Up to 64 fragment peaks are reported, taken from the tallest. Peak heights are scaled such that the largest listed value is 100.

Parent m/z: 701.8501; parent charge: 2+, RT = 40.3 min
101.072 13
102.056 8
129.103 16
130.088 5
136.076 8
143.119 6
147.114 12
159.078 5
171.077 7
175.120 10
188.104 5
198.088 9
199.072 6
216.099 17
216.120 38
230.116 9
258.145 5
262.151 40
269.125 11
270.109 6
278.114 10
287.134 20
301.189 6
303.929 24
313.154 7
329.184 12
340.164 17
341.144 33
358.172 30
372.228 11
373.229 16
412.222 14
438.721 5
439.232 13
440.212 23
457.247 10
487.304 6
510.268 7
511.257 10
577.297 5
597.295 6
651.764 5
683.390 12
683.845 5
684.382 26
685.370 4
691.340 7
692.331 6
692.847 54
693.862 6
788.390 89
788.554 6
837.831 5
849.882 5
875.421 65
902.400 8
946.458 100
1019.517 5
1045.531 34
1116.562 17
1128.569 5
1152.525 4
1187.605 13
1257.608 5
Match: QSAAVASPGGSIDSR (firm, 99%)
Monoisotopic mass: 1401.6848 Da; Mass error: +0.6 ppm; Share of listed intensity explained: 71%; Backbone bonds with an ion: 10 of 14; Protein match: Filamin-A (Flna, Q8BTM8); Location: 10-24; Protein's organism: Mus musculus; Precursor neutral mass: 1401.686 Da; Termini: one end was not made by the enzyme; Order not shown by the fragments: Q1-S2, S11-D13
Peak labels:
a1+	101.072
internal SA	159.078
y1+	175.120
a2+	188.104
b2-H2O+	198.088
b2-NH3+	199.072
b2+	216.099
internal SAA	230.116
internal VAS	258.145
y2+	262.151
b3-H2O+	269.125
b3-NH3+	270.109
b3+	287.134
internal SAAV	329.184
b4-H2O+	340.164
b4-NH3+	341.144
b4+	358.172
internal PGGSI	412.222
b5-H2O+	439.232
b5-NH3+	440.212
b5+	457.247
b6-H2O+	510.268
b6-NH3+	511.257
y5+	577.297
b7-H2O+	597.295
y7+	691.340
parent-H2O++	692.847
y8+	788.390
y9+	875.421
y10+	946.458
y11+	1045.531
y12+	1116.562
y13+	1187.605
y14-NH3+	1257.608

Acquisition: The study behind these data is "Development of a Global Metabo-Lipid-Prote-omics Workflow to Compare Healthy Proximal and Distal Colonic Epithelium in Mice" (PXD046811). Sample species: Mus musculus. Experimental condition: genotype: wild type; health: healthy. Enzyme used for proteolysis: trypsin. Peptides were fragmented with HCD and the spectra were recorded on Q Exactive HF-X.